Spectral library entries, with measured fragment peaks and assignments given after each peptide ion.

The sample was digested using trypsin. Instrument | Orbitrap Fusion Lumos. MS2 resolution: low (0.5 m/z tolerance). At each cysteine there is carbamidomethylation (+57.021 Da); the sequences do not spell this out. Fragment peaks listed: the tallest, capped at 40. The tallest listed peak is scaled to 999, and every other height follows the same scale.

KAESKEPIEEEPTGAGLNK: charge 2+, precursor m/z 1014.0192
129.1=754 "y1-H2O+"
183.1=251 "b2-NH3+"
212.2=167
216.4=188
226.2=107
259.0=104
261.1=384 "y2+"
299.2=142
308.9=149
311.2=196 "b3-H2O+"
327.1=167
340.3=146
398.3=143
416.1=187 "b4+"
431.3=364 "y4+"
451.2=162
456.3=173
469.2=291
497.3=243
502.1=149
544.3=470 "b5+"
545.1=217 "b5+ isotope"
559.3=288 "y6+"
598.2=297
638.1=164
645.4=128 "a6+"
655.3=999 "b6-H2O+"
673.4=488 "b6+"
713.5=116
721.7=108
740.3=333 "y8-NH3+"
757.5=986 "y8+"
767.6=116
798.9=109 "b15++"
806.1=98
855.5=110 "a8+"
868.4=137 "y9-H2O+"
883.5=168 "b8+"
886.4=240 "y9+"
924.4=103
Est. probability: 0.99